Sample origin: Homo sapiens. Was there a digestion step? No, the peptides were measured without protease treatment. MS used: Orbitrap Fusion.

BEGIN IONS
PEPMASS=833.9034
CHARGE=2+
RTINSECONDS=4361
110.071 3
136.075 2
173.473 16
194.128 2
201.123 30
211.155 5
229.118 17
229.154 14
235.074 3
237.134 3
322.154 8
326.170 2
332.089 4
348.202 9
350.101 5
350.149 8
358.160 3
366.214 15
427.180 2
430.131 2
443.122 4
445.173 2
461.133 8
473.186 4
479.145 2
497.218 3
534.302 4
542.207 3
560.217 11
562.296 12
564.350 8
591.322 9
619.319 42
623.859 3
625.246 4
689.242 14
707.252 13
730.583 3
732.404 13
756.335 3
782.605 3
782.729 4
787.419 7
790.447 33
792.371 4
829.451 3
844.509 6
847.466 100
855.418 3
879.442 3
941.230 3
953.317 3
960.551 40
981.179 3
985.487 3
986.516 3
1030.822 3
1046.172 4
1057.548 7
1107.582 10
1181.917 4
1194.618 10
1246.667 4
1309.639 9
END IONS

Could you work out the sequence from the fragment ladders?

Precursor neutral mass is 1665.792 Da (m/z 833.9034, charge state 2+).

y-ion ladder, read starting at the C-terminus, from H2O plus a proton (19.018):
y2 229.154: +210.136 = a gap that fits L/I + P (order open)
y3 366.214: +137.060 = H
y5 564.350: +198.136 = maybe V + V
y7 790.447: +226.097 = a gap that fits E + P (order open)
y8 847.466: +57.019 = G
y9 960.551: +113.085 = L/I
y10 1107.582: +147.031 = M(+15.99)
y11 1194.618: +87.036 = S
y12 1309.639: +115.021 = D
Between the last y ion and the whole peptide (MH+): 357.16 = a stretch of undetermined residues

b series, N-terminal end first, starting from the mass of a proton (1.007):
b2 229.118: +228.111 = a gap that fits D + L/I, or E + V, or M + P (order open)
b3 358.160: +129.042 = E
b4 473.186: +115.026 = D
b5 560.217: +87.031 = S
b6 707.252: +147.035 = M(+15.99)

Partial sequence: [gap 228.111]EDSM[Oxidation]LG[gap 226.097][gap 198.136]H[gap 210.136]. Leu and Ile weigh the same, so both are written L.

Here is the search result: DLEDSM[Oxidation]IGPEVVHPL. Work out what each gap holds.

228.111: DL, 228.111 by calculation
226.097: PE, 226.095 by calculation
198.136: VV, 198.137 by calculation
210.136: PL, 210.137 by calculation
Total: 1665.792 Da calculated, 1665.792 Da from the precursor.

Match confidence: secure
Peak assignments:
110.071	H immonium
201.123	a2+
229.118	b2+
229.154	y2+
235.074	internal SM[Oxidation]
237.134	internal VH
326.170	internal PEV
332.089	internal DSM[Oxidation]-H2O
348.202	y3-H2O+
350.101	internal DSM[Oxidation]
358.160	b3+
366.214	y3+
473.186	b4+
479.145	internal EDSM[Oxidation]
542.207	b5-H2O+
560.217	b5+
562.296	internal PEVVH
564.350	y5+
689.242	b6-H2O+
707.252	b6+
756.335	b7-CH4SO+
790.447	y7+
829.451	y8-H2O+
847.466	y8+
960.551	y9+
1107.582	y10+
1194.618	y11+
1309.639	y12+